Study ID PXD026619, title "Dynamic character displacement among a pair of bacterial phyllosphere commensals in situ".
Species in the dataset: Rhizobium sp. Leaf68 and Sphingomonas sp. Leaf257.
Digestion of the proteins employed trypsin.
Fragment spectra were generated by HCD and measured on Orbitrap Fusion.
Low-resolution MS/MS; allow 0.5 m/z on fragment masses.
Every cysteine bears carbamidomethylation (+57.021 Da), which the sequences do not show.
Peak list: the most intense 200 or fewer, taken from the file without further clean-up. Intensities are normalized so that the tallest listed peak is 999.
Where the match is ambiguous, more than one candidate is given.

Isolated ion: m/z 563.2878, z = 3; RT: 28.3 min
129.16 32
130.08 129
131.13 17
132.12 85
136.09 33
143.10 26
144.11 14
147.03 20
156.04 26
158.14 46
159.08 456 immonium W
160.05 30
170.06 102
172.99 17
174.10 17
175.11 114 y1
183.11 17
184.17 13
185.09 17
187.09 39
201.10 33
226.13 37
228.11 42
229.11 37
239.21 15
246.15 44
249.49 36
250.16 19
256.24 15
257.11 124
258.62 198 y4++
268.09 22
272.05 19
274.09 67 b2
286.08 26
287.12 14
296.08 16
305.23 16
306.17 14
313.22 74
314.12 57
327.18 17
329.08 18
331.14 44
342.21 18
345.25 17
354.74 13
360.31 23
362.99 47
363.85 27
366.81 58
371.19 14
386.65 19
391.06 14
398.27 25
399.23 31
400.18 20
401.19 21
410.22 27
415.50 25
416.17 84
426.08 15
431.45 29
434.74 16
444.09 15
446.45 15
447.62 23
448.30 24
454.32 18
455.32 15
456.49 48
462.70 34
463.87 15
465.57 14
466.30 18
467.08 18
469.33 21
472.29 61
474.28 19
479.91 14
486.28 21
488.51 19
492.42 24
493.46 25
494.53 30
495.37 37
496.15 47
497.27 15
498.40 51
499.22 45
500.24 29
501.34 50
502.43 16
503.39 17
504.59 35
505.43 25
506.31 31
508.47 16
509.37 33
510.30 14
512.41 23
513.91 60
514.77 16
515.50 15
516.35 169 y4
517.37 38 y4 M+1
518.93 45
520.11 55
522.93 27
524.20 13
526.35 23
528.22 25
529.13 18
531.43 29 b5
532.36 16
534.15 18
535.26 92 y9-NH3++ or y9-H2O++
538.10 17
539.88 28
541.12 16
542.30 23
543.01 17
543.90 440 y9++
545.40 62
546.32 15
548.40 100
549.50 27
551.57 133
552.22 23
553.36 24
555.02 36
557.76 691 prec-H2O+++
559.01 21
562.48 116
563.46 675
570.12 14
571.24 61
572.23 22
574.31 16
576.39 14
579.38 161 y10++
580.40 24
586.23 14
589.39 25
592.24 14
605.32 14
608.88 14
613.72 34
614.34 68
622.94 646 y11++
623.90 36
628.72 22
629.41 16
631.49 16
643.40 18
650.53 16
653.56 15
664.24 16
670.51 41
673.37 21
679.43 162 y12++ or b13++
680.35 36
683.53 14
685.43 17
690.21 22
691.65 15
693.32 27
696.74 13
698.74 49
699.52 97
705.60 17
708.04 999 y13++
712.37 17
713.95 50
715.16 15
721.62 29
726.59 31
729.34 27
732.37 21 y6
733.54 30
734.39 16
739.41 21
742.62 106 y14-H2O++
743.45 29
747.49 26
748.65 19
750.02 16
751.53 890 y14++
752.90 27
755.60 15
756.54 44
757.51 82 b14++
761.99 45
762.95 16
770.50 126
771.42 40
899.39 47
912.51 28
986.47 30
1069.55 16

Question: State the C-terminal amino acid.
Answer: R = arginine.

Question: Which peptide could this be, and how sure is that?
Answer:
#1 WSGLSAPKETDQGRR (0.99)

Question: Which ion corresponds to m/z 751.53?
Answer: The annotation at m/z 751.53 is y14++, which stands for the last 14 residues (SGLSAPKETDQGRR), charge 2+.

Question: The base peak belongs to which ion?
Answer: m/z 708.04 is assigned as y13++, that is, the last 13 residues (GLSAPKETDQGRR), charge 2+.

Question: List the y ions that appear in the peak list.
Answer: y1, y4, y6, y9, y10, y11, y13 and y14.